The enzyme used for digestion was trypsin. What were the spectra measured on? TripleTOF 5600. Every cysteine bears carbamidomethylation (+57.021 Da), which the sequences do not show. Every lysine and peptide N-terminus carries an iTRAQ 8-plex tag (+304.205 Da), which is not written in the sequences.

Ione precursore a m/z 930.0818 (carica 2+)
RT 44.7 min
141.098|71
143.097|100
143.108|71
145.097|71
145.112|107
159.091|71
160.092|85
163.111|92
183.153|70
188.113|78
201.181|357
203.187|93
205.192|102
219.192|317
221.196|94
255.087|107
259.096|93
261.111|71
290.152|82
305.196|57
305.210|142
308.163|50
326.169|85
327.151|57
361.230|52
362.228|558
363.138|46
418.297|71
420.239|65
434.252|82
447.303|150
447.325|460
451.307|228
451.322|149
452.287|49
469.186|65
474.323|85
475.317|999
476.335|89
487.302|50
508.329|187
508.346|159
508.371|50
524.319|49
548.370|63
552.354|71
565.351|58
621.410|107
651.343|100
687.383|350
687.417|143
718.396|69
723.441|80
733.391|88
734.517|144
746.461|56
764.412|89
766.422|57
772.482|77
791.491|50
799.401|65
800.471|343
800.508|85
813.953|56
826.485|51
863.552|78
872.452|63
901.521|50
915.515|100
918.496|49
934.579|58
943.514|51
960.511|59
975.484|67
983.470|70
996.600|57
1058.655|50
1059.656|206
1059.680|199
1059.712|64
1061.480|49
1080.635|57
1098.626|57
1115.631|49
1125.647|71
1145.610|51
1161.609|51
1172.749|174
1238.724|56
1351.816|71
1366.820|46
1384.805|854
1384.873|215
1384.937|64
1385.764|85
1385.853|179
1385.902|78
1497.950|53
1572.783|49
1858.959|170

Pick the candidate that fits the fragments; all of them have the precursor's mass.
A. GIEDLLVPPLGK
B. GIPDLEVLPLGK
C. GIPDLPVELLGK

C, which is GIPDLPVELLGK.

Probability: 0.99
Ion assignments: 451.322 y1; 508.346 y2; 734.517 y4; 863.552 y5; 1059.680 y7; 1172.749 y8; 362.228 b1; 475.317 b2; 800.471 b5; 996.600 b7; 1125.647 b8; 1238.724 b9; 1351.816 b10; 1366.820 y10-H2O; 447.325 a2; 326.169 internal IPD; 305.210 tag ion